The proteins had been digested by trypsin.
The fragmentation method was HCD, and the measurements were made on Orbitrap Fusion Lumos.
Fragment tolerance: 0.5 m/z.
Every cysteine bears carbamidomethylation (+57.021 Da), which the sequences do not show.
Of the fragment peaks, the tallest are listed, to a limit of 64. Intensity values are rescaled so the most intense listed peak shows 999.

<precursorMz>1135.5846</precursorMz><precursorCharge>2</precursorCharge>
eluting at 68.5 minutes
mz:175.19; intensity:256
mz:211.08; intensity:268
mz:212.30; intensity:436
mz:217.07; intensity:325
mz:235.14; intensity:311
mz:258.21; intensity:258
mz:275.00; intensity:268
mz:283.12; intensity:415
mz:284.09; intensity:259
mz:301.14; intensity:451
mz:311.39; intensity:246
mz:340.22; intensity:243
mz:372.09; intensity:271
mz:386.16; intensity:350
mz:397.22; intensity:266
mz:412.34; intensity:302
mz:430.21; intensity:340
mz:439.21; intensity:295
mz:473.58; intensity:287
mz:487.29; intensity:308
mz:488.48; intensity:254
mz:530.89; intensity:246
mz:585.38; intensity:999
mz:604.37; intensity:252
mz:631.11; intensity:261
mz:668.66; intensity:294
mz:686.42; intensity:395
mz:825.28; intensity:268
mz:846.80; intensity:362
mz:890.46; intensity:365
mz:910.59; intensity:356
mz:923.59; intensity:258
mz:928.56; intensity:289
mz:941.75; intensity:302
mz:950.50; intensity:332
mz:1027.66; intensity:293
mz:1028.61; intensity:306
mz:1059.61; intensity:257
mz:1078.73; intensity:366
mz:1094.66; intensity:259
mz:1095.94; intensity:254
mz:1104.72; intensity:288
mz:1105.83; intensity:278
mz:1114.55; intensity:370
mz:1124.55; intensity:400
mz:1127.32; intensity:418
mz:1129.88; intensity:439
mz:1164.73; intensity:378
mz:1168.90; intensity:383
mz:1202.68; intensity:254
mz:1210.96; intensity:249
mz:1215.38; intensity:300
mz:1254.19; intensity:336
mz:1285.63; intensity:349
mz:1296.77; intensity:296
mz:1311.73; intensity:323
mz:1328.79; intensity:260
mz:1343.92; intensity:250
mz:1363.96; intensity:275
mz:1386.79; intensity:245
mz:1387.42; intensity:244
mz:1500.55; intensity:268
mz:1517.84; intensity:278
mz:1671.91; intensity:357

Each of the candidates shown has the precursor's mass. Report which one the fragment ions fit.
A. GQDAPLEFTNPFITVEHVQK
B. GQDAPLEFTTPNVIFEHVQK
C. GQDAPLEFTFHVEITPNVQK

C fits best.

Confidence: 90%
Fragment annotation: 585.38 y5, 686.42 y6, 928.56 y8, 1027.66 y9, 1164.73 y10, 1311.73 y11, 950.50 y16++, 301.14 b3, 372.09 b4, 258.21 y2-NH3, 283.12 b3-H2O